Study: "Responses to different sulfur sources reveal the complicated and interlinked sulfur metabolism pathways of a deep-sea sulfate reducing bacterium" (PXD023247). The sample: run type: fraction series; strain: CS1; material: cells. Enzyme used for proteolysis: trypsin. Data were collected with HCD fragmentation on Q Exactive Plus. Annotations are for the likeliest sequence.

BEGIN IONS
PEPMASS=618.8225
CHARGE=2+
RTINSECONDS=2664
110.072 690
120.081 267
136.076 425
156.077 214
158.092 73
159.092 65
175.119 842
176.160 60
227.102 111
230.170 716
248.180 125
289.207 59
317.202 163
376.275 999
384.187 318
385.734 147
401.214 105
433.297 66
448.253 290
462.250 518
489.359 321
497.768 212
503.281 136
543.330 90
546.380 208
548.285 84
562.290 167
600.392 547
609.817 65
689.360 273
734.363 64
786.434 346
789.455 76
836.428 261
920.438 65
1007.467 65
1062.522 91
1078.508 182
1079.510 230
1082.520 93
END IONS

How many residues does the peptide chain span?
7 amino acid residues.

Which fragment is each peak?
ion	m/z
y1	175.119
y3	401.214
y4	548.285
y5	734.363
y6	920.438
b1	317.202
b2	503.281
b3	689.360
b4	836.428
b6	1062.522
y1-NH3	158.092
y3-NH3	384.187
a1	289.207
p-H2O^2	609.817
Imm-F	120.081
Imm-W	159.092
tag ion	230.170

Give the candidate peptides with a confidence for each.
[TMT6plex]-SWWFPER
Confidence: secure, 98%
Other possibilities: none close

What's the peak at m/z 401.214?
The ion observed at m/z 401.214 is y3. It represents the last 3 residues (PER), charge 1+.

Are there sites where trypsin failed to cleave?
No missed sites.